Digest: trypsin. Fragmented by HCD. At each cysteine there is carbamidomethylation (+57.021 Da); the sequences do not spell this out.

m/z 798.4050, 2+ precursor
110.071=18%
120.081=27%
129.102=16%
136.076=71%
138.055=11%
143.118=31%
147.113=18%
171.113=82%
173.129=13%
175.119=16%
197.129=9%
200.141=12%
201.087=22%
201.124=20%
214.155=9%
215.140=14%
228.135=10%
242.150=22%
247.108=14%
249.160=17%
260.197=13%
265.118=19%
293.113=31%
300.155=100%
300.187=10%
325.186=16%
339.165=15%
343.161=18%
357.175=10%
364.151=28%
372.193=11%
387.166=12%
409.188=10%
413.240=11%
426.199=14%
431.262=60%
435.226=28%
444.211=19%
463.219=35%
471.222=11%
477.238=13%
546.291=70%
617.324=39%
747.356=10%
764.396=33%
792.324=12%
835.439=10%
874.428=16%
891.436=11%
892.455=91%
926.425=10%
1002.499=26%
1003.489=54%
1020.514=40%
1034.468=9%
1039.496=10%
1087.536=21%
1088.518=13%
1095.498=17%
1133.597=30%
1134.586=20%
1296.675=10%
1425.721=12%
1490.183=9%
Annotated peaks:
ion	m/z
y1 +K	147.11
y2 +I	260.20
y4 +GN	431.26
y5 +N(deam)	546.29
y6 +A	617.32
y7 +F	764.40
y8 +A	835.44
y9 +G	892.46
y10 +Q	1020.51
y11 +I	1133.60
y12 +Y	1296.68
y13 +E	1425.72
b2 +VA	171.11
b3 +E	300.16
b4 +Y	463.22
y1-H2O	129.10
y10-NH3	1003.49
a2	143.12
a4	435.23
internal NI-CO	200.14
internal AE	201.09
internal IQ-CO	214.16
internal NI	228.14
internal IQ	242.15
internal EY-CO	265.12
internal EY	293.11
internal AEY	364.15
internal AEYI	477.24
immonium F	120.08
immonium Y	136.08
Top hit: VAEYIQGAFAN(deam)GNIK (99%)
Mods: deamidation on N11; Molecular formula: C72H110N18O23; Precursor error: -2.3 ppm; Intensity explained: 69%; Backbone bonds with an ion: 12 of 14; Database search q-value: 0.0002; Neutral mass: 1594.795 Da; Residues the ladder does not order: V1-A2, G12-N13